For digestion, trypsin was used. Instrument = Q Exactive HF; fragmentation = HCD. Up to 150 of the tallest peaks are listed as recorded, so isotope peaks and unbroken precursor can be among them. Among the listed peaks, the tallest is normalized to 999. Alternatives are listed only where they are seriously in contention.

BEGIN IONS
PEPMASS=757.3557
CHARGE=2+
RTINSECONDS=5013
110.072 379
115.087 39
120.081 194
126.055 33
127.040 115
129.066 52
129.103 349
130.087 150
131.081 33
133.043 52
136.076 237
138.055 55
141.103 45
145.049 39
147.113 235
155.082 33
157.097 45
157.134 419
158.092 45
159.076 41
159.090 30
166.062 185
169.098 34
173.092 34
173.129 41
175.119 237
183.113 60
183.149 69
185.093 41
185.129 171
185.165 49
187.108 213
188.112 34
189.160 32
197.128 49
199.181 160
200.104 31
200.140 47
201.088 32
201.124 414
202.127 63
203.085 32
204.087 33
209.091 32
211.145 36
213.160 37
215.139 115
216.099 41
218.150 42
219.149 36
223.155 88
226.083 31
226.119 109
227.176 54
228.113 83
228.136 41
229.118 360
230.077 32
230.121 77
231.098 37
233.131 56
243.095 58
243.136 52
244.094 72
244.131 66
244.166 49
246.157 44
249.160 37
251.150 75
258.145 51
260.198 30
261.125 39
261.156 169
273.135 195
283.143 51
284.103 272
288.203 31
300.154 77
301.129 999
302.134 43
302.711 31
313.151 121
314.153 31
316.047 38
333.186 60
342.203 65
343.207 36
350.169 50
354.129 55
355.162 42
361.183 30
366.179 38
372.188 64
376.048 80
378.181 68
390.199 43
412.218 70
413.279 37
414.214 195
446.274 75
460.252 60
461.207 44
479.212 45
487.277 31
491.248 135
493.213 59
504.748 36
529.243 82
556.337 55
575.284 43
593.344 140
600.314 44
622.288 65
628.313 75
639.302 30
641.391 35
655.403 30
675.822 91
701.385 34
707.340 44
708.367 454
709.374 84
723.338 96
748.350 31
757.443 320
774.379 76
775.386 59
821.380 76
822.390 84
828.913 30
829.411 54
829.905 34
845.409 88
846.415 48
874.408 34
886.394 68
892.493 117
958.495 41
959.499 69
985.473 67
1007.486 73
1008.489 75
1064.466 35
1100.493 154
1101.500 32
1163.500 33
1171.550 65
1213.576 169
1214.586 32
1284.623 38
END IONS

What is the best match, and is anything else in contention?
YHIDVYTMTENK
P(correct): 0.99

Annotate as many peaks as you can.
110.072 imm. H, 129.103 y1-18, 130.087 y1-17, 136.076 imm. Y, 147.113 y1, 244.131 y2-17, 261.156 y2, 273.135 a2, 301.129 b2, 302.134 b2 13C, 366.179 int. HID, 372.188 y3-18, 390.199 y3, 414.214 b3, 479.212 int. DVYT, 491.248 y4, 529.243 b4, 600.314 a5, 622.288 y5, 628.313 b5, 675.822 y11(2+), 723.338 y6, 748.350 parent-18(2+), 874.408 b7-18, 886.394 y7, 985.473 y8, 1100.493 y9, 1101.500 y9 13C, 1213.576 y10, 1214.586 y10 13C

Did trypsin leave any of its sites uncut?
The peptide contains none.

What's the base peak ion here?
The peak at m/z 301.129 is the ion b2, which here means the first 2 residues (YH), charge 1+.

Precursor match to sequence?
Using the theoretical m/z of 757.3532, one obtains an error of +3.3 ppm.